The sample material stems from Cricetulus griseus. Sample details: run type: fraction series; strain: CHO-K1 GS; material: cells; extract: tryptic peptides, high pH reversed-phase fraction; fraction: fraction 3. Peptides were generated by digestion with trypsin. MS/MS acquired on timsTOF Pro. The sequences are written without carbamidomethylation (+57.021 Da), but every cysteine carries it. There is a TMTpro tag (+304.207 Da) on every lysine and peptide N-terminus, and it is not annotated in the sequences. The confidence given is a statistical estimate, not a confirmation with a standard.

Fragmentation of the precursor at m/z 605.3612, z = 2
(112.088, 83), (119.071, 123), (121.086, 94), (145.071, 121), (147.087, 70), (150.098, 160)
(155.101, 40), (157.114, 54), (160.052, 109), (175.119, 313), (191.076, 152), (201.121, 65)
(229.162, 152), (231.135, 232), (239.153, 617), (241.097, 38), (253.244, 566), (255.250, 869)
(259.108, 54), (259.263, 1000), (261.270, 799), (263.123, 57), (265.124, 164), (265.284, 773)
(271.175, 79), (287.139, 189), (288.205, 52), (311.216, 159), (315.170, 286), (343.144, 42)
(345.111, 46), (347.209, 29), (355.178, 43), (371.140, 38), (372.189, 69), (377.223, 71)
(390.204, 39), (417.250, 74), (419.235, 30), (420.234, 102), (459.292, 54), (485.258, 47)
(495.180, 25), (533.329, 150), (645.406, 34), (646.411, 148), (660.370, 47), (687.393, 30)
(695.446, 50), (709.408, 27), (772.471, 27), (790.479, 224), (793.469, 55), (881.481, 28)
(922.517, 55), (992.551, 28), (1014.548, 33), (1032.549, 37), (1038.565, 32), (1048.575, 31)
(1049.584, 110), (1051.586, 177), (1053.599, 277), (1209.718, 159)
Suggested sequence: DIIFELR, probability 85%
Modifications: only the fixed ones
Formula: C50[13C]7H93N11[15N]2O15
Mass error: -0.9 ppm
Backbone bonds with an ion: 6 of 6
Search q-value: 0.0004
Order not fixed by the main ion series: none
Peak identities: 175.119: y1; 790.479: y6; 1209.718: precursor; 533.329: b2; 646.411: b3; 420.234: b1; 112.088: imm(R-NH3); 271.175: y2-NH3; 417.250: y3; 793.469: b4; 922.517: b5; 288.205: y2; 660.370: y5-NH3; 772.471: y6-H2O